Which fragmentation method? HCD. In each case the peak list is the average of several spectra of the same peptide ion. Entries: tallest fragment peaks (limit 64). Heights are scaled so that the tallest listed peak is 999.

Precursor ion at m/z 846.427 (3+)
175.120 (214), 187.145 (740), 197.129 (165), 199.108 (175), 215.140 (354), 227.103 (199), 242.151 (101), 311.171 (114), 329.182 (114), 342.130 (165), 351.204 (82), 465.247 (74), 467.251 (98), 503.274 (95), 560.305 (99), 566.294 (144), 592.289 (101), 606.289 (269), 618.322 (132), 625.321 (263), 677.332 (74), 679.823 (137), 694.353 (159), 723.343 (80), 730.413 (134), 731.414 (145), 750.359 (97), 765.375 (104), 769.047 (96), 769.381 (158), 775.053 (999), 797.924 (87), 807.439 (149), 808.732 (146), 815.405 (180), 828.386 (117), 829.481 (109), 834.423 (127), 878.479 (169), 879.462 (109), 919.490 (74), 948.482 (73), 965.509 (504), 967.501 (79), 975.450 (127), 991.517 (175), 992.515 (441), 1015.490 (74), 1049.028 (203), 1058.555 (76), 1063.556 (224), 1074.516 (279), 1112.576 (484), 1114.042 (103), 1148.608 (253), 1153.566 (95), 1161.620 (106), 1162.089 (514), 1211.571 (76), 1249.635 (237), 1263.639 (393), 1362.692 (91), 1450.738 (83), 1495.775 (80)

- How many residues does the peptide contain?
  The peptide is 23 residues long.

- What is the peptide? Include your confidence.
  ITPEDGSKDVFVHFSAIQTNGFK [almost certain, 99%]

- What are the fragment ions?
  y21 3+: 775.053
a2: 187.145
y9: 965.509
y10: 1112.576
b2: 215.140
y11 2+: 625.321
y11: 1249.635
y19 2+: 1049.028
internal-PE: 227.103
internal-TP: 199.108
y18 2+: 991.517
y8: 878.479
b2-H2O: 197.129
internal-PED: 342.130
y6: 694.353
y7: 807.439
y22 3+: 808.732
y5: 566.294
b21-NH3 2+: 1114.042
internal-IQ: 242.151
y21-NH3 2+: 1153.566
y14 2+: 797.924
y3: 351.204
y13: 1495.775
y4: 465.247
y6-NH3: 677.332
y16 2+: 919.490
y9-NH3: 948.482